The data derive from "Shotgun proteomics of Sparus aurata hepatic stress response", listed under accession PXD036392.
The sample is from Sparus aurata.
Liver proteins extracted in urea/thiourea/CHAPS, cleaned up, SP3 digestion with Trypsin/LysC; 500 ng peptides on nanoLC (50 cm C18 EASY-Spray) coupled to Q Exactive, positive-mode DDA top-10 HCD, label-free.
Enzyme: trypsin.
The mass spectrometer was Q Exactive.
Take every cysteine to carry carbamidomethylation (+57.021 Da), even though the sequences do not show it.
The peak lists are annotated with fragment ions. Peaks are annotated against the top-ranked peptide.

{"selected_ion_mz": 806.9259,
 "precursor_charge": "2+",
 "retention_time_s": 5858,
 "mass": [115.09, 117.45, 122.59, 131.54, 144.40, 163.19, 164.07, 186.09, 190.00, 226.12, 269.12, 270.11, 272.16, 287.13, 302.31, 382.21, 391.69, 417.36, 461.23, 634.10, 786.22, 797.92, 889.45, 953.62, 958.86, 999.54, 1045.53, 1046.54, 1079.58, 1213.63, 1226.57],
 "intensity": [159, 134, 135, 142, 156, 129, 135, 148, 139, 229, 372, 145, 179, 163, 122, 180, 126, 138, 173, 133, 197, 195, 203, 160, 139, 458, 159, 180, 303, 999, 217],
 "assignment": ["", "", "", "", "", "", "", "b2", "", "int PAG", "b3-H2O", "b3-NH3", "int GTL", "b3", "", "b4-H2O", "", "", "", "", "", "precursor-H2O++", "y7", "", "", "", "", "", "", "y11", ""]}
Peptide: QGTLPAGVTDAQLWR (fairly high)
Precursor error: +0.2 ppm
Intensity explained: 44%
Cleavages seen: 4 of 14
Protein: Sidoreflexin (SFXN5, A0A671W409)
Protein positions: 54-68
Species: Sparus aurata